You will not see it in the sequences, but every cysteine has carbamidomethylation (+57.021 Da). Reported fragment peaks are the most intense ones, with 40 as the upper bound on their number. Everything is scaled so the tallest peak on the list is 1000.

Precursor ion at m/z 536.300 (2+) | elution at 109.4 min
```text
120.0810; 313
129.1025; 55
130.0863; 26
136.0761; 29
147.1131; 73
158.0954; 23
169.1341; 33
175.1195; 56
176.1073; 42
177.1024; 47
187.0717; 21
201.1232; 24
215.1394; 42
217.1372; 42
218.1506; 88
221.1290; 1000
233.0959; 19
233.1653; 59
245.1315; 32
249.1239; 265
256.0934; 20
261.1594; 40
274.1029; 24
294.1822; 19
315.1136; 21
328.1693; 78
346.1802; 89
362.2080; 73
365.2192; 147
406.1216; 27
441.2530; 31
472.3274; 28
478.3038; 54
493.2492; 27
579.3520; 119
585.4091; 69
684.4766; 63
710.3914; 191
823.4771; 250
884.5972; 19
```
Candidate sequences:
1. TFLMTLFAK (prob. 99%)
Calculated monoisotopic mass: 1070.5834 Da
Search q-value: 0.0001
Organism: Bombyx mori
Observed mass: 1070.585 Da
Order not fixed by the main ion series: T1-F2
Fragment annotation:
```text
120.0810; 313 "imm. F"
129.1025; 55 "y(1)-H2O"
130.0863; 26 "y(1)-NH3"
136.0761; 29 "?"
147.1131; 73 "y(1)"
158.0954; 23 "?"
169.1341; 33 "?"
175.1195; 56 "?"
176.1073; 42 "?"
177.1024; 47 "?"
187.0717; 21 "?"
201.1232; 24 "y(2)-NH3"
215.1394; 42 "TL internal"
217.1372; 42 "LM-CO internal"
218.1506; 88 "y(2)"
221.1290; 1000 "a(2)"
233.0959; 19 "MT internal"
233.1653; 59 "FL-CO internal"
245.1315; 32 "LM internal"
249.1239; 265 "b(2)"
256.0934; 20 "?"
261.1594; 40 "FL internal"
274.1029; 24 "?"
294.1822; 19 "?"
315.1136; 21 "?"
328.1693; 78 "LMT-H2O internal"
346.1802; 89 "LMT internal"
362.2080; 73 "b(3)"
365.2192; 147 "y(3)"
406.1216; 27 "?"
441.2530; 31 "?"
472.3274; 28 "?"
478.3038; 54 "y(4)"
493.2492; 27 "b(4)"
579.3520; 119 "y(5)"
585.4091; 69 "?"
684.4766; 63 "?"
710.3914; 191 "y(6)"
823.4771; 250 "y(7)"
884.5972; 19 "?"
```
Probably co-isolated: ADSLVLALLR/2 at m/z 535.83, with 175.1195 y(1), 187.0717 b(2), 274.1029 b(3), 472.3274 y(4), 585.4091 y(5), 684.4766 y(6), 884.5972 y(8)

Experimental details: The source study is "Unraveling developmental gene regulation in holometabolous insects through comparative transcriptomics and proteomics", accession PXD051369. Derived from Bombyx mori. Conditions of this sample: material: whole animal; time: pupa, day 3 post-pupation; stage: pupa. Digestion protease: trypsin. Which instrument and fragmentation? Orbitrap Exploris 480 and HCD.